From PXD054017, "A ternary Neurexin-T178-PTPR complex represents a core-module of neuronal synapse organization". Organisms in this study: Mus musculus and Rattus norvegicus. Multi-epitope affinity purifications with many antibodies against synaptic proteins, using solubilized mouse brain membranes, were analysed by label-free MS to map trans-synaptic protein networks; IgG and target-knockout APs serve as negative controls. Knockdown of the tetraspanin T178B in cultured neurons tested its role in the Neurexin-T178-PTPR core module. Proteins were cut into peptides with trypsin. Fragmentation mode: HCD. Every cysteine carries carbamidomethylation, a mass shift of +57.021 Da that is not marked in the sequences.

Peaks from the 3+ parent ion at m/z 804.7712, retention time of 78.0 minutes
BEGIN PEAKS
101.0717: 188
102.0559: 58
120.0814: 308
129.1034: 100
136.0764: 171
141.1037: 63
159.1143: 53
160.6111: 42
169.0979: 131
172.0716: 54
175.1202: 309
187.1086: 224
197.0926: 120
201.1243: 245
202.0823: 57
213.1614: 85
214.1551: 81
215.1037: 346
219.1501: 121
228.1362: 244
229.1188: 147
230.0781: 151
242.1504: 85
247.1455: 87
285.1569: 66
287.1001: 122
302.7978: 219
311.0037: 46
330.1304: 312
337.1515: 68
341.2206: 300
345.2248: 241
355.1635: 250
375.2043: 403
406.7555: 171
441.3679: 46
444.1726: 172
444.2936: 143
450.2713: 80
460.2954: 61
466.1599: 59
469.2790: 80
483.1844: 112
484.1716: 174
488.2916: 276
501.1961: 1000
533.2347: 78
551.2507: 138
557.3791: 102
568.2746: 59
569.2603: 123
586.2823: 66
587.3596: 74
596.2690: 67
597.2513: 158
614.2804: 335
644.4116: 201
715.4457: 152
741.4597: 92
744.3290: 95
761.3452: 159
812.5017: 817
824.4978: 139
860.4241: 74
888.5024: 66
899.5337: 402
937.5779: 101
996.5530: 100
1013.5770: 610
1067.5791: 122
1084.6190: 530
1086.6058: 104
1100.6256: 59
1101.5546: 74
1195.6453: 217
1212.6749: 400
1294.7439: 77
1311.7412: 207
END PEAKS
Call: [Formyl]-SVDNGIFVQLVQANSPASLVGLR
Confidence: 80%
Other contenders: S[Formyl]VDNGIFVQLVQANSPASLVGLR, 5%; anything else, 15%
Localization is not certain.
Protein match: Syntenin-1 (Sdcbp, Q9JI92)
Assignments for the leading candidate:
101.0717	imm(Q)
120.0814	imm(F)
141.1037	int(PA-28)
169.0979	int(PA)
172.0716	int(NG)
175.1202	y1
187.1086	a2
197.0926	b2-18
201.1243	int(SL)
202.0823	int(NS)
213.1614	int(LV)
214.1551	int(QL-28)
215.1037	b2
219.1501	int(FV-28)
228.1362	int(VQ)
230.0781	int(DN)
242.1504	int(QL)
247.1455	int(FV)
285.1569	int(NGI)
287.1001	int(DNG)
330.1304	b3
341.2206	int(VQL)
345.2248	y3
375.2043	int(FVQ)
406.7555	y8^2+
444.1726	b4
444.2936	y4
450.2713	y9^2+
469.2790	int(QLVQ)
483.1844	b5-18
484.1716	b5-17
488.2916	int(IFVQ)
501.1961	b5
557.3791	y5
586.2823	a6
596.2690	b6-18
597.2513	b6-17
614.2804	b6
644.4116	y6
715.4457	y7
744.3290	b7-17
761.3452	b7
812.5017	y8
860.4241	b8
899.5337	y9
996.5530	y10-17
1013.5770	y10
1067.5791	y11-17
1084.6190	y11
1101.5546	b10
1195.6453	y12-17
1212.6749	y12
1311.7412	y13